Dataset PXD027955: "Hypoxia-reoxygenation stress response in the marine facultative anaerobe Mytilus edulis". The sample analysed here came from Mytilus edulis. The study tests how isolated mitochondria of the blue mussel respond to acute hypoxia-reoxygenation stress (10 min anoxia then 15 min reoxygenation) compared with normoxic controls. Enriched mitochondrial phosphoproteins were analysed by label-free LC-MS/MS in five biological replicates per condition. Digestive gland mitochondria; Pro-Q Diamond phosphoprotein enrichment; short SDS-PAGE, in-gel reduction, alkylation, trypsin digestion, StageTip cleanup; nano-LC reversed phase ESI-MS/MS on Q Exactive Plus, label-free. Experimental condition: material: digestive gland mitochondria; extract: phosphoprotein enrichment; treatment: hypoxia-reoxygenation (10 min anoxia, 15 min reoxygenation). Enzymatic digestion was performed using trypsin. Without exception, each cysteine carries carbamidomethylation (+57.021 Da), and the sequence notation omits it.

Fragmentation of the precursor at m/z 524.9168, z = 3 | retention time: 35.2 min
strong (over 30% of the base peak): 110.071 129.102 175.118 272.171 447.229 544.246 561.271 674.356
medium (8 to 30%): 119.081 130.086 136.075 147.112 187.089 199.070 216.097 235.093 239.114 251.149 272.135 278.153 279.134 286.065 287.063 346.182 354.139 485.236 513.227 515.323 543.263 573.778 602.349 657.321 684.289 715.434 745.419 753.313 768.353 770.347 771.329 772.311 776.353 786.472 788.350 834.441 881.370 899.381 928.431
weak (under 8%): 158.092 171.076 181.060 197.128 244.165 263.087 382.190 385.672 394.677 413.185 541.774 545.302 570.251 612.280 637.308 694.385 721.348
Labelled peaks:
y1 175.118
y3 346.182
y4 447.229
y5 561.271
y6 674.356
y14++ 721.348
b2 263.087
b4 513.227
b5 570.251
b7 684.289
b8 771.329
b9 899.381
y1-NH3 158.092
y2-NH3 272.135
y5-H2O 543.263
y5-NH3 544.246
b8-H2O 753.313
b9-H2O 881.370
a2 235.093
a4 485.236
SQ internal 216.097
LH internal 251.149
MLH internal 382.190
immonium H 110.071
Peptide candidates:
#1 MMLHGGGSQLNTGNR - 99%
Formula: C62H105N23O21S2; Calculated mass: 1571.7297 Da; Precursor mass error: -0.7 ppm; Intensity explained: 51%; Cleavages seen: 11 of 14; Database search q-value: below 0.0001; Neutral mass: 1571.729 Da